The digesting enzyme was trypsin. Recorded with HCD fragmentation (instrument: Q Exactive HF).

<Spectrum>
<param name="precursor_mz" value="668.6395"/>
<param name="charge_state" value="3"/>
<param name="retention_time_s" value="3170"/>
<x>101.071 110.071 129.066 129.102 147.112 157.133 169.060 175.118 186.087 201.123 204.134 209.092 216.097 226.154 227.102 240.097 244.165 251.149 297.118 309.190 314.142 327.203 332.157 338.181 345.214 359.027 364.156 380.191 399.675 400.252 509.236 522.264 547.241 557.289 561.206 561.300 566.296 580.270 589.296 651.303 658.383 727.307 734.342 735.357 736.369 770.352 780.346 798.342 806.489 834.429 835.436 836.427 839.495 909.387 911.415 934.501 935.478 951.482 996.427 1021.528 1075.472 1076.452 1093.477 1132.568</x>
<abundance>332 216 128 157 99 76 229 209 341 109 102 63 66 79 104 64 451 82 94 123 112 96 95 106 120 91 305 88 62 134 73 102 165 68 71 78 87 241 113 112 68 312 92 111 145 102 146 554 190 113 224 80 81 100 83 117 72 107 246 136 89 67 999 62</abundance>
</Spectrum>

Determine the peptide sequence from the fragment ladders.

The 3+ precursor ion, m/z 668.6395, has neutral mass 2002.897 Da.

The y series goes from the C-terminus, and its starting value is water plus a proton (19.018):
y1 175.118: +156.100 = R
y 522.264: +347.146 = a gap, left open
y 651.303: +129.039 = E
y 780.346: +129.043 = E
y 909.387: +129.041 = E
y 996.427: +87.040 = S
y 1093.477: +97.050 = P
From the last y ion to the intact peptide (MH+): 910.43 = a gap, left open

b ions: N-terminus first, starting mass one proton (1.007):
b2 251.149: +250.142 = a gap that may be H + L/I (this step gives no order)
b3 380.191: +129.042 = E
b4 509.236: +129.045 = E
b5 580.270: +71.034 = A
b6 727.307: +147.037 = M(+15.99)
b7 798.342: +71.035 = A
b8 911.415: +113.073 = L/I

Together the steps give <gap 250.142>EEAM[Oxidation]ALPSEEE<gap 347.146>R, with each open stretch written as its mass. I and L are not distinguished.

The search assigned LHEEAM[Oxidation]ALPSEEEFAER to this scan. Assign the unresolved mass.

LH accounts for the 250.142 gap (calc. 250.143).
FAE accounts for the 347.146 gap (calc. 347.148).
The whole peptide comes to 2002.894 Da, against 2002.897 measured.

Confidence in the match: 99%
Peak assignments:
H immonium 110.071
y1+ 175.118
b2+ 251.149
b6++ 364.156
b3+ 380.191
b7++ 399.675
b4+ 509.236
y4+ 522.264
y9++ 547.241
b5+ 580.270
y5+ 651.303
b6+ 727.307
b7-CH4SO+ 734.342
a7+ 770.352
y6+ 780.346
b7+ 798.342
y7+ 909.387
b8+ 911.415
y8+ 996.427
y9-H2O+ 1075.472
y9-NH3+ 1076.452
y9+ 1093.477